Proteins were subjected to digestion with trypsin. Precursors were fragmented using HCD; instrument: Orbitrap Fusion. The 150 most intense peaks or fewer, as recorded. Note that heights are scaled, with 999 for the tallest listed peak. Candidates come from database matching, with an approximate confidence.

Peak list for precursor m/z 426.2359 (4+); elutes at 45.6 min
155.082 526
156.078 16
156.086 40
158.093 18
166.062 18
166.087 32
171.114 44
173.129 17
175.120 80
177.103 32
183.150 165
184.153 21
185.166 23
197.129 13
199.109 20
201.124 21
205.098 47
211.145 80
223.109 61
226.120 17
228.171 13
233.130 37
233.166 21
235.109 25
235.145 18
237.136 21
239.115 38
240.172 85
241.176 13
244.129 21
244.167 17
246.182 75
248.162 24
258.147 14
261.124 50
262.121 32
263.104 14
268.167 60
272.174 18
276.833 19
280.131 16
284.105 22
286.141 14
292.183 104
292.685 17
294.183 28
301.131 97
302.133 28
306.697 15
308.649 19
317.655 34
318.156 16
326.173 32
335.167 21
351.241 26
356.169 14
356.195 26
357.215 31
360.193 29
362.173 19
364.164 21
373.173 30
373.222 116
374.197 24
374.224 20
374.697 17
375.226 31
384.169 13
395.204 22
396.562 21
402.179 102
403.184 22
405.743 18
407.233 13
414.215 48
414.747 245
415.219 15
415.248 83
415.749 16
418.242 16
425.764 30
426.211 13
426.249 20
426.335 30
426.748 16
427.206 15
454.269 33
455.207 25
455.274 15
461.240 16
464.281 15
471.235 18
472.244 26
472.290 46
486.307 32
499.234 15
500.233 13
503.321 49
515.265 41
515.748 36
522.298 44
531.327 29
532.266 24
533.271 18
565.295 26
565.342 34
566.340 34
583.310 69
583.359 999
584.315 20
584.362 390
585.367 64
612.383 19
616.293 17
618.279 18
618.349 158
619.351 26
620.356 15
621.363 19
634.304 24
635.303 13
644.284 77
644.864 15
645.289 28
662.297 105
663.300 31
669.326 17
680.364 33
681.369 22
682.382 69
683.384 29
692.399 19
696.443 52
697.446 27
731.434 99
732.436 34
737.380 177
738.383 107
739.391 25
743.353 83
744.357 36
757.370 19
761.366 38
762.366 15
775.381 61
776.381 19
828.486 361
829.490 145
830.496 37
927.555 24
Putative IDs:
- IYHTPYVPIDKEVK - 0.99
PTMs: none | Chemical formula: C81H124N18O22 | Calculated mass: 1700.9138 Da | Precursor mass error: +0.4 ppm | Explained intensity: 29% | Backbone bonds with an ion: 9 of 13 | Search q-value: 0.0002
Fragment assignments:
- 246.18: y2
- 375.23: y3
- 503.32: y4
- 618.35: y5
- 731.43: y6
- 828.49: y7
- 414.75: y7 2+
- 276.83: y7 3+
- 927.56: y8
- 464.28: y8 2+
- 396.56: y10 3+
- 644.86: y11 2+
- 414.22: b3
- 515.27: b4
- 775.38: b6
- 228.17: y2-H2O
- 357.22: y3-H2O
- 405.74: y7-H2O 2+
- 757.37: b6-H2O
- 326.17: int. PID
- 360.19: int. PYV
- 362.17: int. TPY
- 373.17: int. DKE
- 384.17: int. YHT-H2O
- 402.18: int. YHT
- 454.27: int. PIDK
- 461.24: int. TPYV
- 472.24: int. DKEV
- 499.23: int. YHTP
- 583.31: int. PIDKE
- 682.38: int. PIDKEV
- 403.18: int. YHT isotope
- 415.22: b3 isotope
- 415.25: y7 2+ isotope
- 415.75: y7 2+ 2nd isotope
- 455.27: int. PIDK isotope
- 584.32: int. PIDKE isotope
- 619.35: y5 isotope
- 620.36: y5 2nd isotope
- 683.38: int. PIDKEV isotope
- 732.44: y6 isotope
- 776.38: b6 isotope
- 829.49: y7 isotope
- 830.50: y7 2nd isotope